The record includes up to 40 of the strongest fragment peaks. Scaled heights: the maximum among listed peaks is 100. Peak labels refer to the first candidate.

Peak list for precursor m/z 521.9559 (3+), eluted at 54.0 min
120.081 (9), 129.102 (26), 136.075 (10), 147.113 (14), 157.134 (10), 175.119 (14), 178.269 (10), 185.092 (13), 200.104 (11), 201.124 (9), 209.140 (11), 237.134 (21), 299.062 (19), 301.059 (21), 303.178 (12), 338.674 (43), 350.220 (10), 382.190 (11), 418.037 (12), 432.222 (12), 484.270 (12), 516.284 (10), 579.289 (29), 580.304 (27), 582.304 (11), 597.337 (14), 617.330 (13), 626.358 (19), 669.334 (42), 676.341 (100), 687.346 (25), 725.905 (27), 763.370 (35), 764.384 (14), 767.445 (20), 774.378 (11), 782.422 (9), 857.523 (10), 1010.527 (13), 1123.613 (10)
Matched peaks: 129.10 y1-18, 147.11 y1, 185.09 b2, 201.12 y2-17, 484.27 b9^2, 516.28 precursor-17^3, 580.30 y5-17, 597.34 y5, 626.36 y11^2, 725.91 y13^2, 767.45 y7, 1010.53 y9, 1123.61 y10
Likeliest peptide: [+42.0106]-AAQKINEGLEHLAK
Match confidence: near certain
Mods: acetylation on the N-terminus
Chemical formula: C68H114N20O22
Cleavages seen: 8 of 13
Protein match: Gamma-soluble NSF attachment protein (Napg, Q9CWZ7)
Residues the ladder does not order: N6-E7, G8-L9, E10-A13
Likely co-fragmented peptide: HVISYSLSPFEQR/3 at m/z 521.60, with 175.12 y1, 237.13 b2, 303.18 y2, 350.22 b3, 432.22 y3, 579.29 y4, 676.34 y5, 687.35 b6, 763.37 y6

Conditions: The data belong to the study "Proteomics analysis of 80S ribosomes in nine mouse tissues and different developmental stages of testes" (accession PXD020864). Taxon: Mus musculus. The sample: material: kidney; time: adult; extract: 80S ribosome (monosome) proteins. The enzyme used for digestion was trypsin. The measurements used Orbitrap Fusion Lumos as the mass spectrometer and HCD for fragmentation.